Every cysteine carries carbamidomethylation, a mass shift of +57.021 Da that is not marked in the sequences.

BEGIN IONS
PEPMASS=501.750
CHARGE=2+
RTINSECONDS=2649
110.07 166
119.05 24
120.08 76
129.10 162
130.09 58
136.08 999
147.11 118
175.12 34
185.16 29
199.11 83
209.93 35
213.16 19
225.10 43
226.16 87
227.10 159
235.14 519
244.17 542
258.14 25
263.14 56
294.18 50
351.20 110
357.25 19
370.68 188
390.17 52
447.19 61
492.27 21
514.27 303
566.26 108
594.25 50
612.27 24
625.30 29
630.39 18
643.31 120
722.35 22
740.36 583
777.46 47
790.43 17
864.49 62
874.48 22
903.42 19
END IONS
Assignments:
Imm-Y	136.08
y6	740.36
a2	235.14
y4	514.27
y6²⁺	370.68
y1-H2O	129.10
internal PE	227.10
y5	643.31
y1	147.11
y3	351.20
internal PE-CO	199.11
Imm-F	120.08
internal PEYG	447.19
y1-NH3	130.09
b2	263.14
internal YPE	390.17
y2	294.18
internal PEYGF	594.25
y5-H2O	625.30
y6-H2O	722.35
y7	903.42
Possible sequences:
- VYPEYGFK | almost certain
Modified residues: none; Intensity explained: 74%; Taxon: Clostridioides difficile

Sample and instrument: Sample from Clostridioides difficile 630. The study characterises CotL, a spore coat protein of Clostridioides difficile needed for assembly of the spore coat and exosporium. Shotgun proteomics of purified spores was used to identify spore proteins. Only one run, from strain 630 spores, is deposited here. The sample: strain: 630; material: spores; extract: total spore proteins, urea 8 M. Enzyme: trypsin. Data were collected with HCD fragmentation on Q Exactive HF.